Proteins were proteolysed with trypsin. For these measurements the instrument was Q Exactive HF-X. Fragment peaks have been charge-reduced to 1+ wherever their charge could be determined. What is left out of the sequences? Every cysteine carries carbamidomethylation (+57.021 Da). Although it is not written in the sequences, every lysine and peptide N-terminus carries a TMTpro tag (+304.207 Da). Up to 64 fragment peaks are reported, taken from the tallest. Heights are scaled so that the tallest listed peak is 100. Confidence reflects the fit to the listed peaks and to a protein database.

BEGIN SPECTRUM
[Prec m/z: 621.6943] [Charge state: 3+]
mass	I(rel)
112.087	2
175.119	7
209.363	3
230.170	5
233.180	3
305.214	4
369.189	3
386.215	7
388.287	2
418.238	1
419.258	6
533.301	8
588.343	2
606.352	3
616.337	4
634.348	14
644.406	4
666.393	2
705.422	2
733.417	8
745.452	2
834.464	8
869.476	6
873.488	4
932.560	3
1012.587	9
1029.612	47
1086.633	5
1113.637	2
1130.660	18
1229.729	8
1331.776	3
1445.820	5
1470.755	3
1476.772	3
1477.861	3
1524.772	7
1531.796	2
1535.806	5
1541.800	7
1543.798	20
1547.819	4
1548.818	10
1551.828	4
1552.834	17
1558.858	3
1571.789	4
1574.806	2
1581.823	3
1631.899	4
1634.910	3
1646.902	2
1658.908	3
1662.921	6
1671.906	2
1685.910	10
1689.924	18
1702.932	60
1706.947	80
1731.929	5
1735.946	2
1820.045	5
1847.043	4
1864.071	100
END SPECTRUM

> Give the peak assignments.
175.119 y1; 386.215 y3; 932.560 y6; 1029.612 y7; 1130.660 y8; 1229.729 y9; 419.258 b1; 533.301 b2; 634.348 b3; 733.417 b4; 834.464 b5; 1477.861 b9; 369.189 y3-NH3; 1012.587 y7-NH3; 1113.637 y8-NH3; 616.337 b3-H2O; 606.352 a3; 705.422 a4; 644.406 int. KPN; 112.087 immonium R-NH3; 305.214 tag ion

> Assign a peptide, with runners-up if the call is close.
* NNTVTPGGKPNR 99%

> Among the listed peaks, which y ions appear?
y1, y3, y6, y7, y8 and y9.

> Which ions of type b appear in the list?
b1, b2, b3, b4, b5 and b9.

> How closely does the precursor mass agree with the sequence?
Using the theoretical m/z of 621.6946, one obtains an error of -0.5 ppm.